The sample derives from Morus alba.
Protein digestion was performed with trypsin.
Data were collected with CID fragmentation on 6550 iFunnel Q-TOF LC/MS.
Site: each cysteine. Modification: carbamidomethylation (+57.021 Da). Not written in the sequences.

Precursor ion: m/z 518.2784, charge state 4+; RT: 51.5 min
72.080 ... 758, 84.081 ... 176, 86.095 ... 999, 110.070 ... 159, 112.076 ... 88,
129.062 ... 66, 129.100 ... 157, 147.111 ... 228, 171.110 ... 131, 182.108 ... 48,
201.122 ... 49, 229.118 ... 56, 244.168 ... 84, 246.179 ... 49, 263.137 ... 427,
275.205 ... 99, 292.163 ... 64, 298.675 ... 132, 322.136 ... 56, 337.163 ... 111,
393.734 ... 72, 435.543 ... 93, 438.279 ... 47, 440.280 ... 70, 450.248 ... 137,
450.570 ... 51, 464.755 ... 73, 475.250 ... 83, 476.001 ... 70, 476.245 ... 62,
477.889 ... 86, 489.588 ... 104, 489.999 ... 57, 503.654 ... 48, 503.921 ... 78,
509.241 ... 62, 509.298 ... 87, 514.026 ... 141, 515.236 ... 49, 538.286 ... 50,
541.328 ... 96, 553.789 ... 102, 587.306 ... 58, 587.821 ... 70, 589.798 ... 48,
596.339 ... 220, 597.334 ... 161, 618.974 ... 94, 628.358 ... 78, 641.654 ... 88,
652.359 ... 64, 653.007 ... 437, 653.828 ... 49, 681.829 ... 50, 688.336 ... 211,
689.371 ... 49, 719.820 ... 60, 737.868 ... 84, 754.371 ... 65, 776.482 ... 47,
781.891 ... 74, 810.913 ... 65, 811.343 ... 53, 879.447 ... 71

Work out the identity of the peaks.
147.111 is y1 +K, 275.205 is y2 +K, 438.279 is y3 +Y, 509.298 is y4 +A, 596.339 is y5 +S, 298.675 is y5++, 754.371 is y14++, 810.913 is y15++ +L, 879.447 is y16++ +H, 653.007 is y19+++ +GAA, 489.999 is y19++++, 171.110 is b2 +LG, 450.248 is b5 +AAH, 435.543 is b13+++, 688.336 is b14++ +A, 737.868 is b15++ +V, 129.100 is y1-H2O, 514.026 is parent-NH3++++, 292.163 is int. YK, 322.136 is int. SAY, 72.080 is immonium V, 84.081 is immonium K-NH3, 86.095 is immonium L/I, 110.070 is immonium H

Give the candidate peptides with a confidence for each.
LGAAHLGLGHFDDAVSAYKK, almost certain